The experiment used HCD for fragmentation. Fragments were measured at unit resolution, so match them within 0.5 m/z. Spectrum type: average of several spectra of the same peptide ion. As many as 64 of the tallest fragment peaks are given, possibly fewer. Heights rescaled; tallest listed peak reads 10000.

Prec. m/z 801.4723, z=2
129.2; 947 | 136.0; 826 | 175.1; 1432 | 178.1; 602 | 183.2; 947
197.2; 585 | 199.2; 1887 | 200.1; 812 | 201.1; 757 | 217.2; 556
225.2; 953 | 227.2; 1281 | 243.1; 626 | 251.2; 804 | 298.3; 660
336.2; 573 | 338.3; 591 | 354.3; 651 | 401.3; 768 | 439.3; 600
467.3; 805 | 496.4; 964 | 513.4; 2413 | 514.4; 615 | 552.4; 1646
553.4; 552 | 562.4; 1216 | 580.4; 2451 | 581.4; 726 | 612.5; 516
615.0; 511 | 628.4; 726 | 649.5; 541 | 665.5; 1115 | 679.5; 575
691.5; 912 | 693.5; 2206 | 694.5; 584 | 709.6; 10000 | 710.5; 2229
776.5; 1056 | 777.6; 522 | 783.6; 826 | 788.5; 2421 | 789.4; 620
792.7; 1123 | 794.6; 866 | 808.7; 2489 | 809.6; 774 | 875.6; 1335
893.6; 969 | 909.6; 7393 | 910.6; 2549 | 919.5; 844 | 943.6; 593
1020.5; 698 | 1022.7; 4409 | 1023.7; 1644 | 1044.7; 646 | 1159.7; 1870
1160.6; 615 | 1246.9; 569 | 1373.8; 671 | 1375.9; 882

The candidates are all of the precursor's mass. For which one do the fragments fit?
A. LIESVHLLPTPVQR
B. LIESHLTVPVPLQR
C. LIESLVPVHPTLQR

Best fit: B
b and y ions with a match: 9 for A, 15 for B and 6 for C.

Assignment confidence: near certain
Fragment annotation: 709.6 -> y6 | 909.6 -> y8 | 1022.7 -> y9 | 910.6 -> y8 isotope | 808.7 -> y7 | 580.4 -> b5 | 513.4 -> y4 | 710.5 -> y6 isotope | 693.5 -> b6 | 199.2 -> a2 | 1159.7 -> y10 | 552.4 -> a5 | 1023.7 -> y9 isotope | 175.1 -> y1 | 875.6 -> b8-H2O | 227.2 -> b2 | 562.4 -> b5-H2O | 792.7 -> parent-H2O^2+ | 665.5 -> a6 | 776.5 -> b7-H2O | 893.6 -> b8 | 691.5 -> y6-H2O | 1375.9 -> y12 | 794.6 -> b7 | 809.6 -> y7 isotope | 581.4 -> b5 isotope | 514.4 -> y4 isotope | 1160.6 -> y10 isotope | 338.3 -> b3-H2O | 694.5 -> b6 isotope | 679.5 -> y12-H2O^2+ | 1246.9 -> y11 | 777.6 -> b7-H2O isotope | 612.5 -> y5 | 615.0 -> y11-H2O^2+